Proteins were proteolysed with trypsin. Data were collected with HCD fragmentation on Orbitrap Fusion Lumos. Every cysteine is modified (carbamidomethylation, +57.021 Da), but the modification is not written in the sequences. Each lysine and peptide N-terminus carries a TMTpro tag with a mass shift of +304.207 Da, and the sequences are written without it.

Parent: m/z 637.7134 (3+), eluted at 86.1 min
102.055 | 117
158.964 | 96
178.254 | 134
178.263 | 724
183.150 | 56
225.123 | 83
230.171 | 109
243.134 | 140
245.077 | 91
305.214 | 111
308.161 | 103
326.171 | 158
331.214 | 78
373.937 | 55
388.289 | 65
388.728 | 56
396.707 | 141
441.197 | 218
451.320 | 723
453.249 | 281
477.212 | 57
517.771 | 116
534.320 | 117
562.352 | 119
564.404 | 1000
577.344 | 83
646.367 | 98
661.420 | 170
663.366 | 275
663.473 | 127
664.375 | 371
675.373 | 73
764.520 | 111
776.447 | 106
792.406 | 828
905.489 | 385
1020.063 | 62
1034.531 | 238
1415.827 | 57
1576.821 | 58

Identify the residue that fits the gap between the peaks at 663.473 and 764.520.
The spacing comes out at 101.047. That corresponds to threonine (T), residue mass 101.048.

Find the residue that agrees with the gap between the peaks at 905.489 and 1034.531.
The two peaks differ by 129.042; this matches glutamate (E), residue mass 129.043.

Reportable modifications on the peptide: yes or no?
No modifications to list.

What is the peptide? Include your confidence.
SAAEELELTVLK - 0.99

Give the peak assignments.
immonium E: 102.055
internal EL-H2O: 225.123
internal EL: 243.134
tag ion: 305.214
y(1): 451.320
b(3): 534.320
y(2): 564.404
b(4): 663.366
y(3): 663.473
y(4): 764.520
b(5): 792.406
b(6): 905.489
b(7): 1034.531

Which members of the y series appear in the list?
y1, y2, y3 and y4.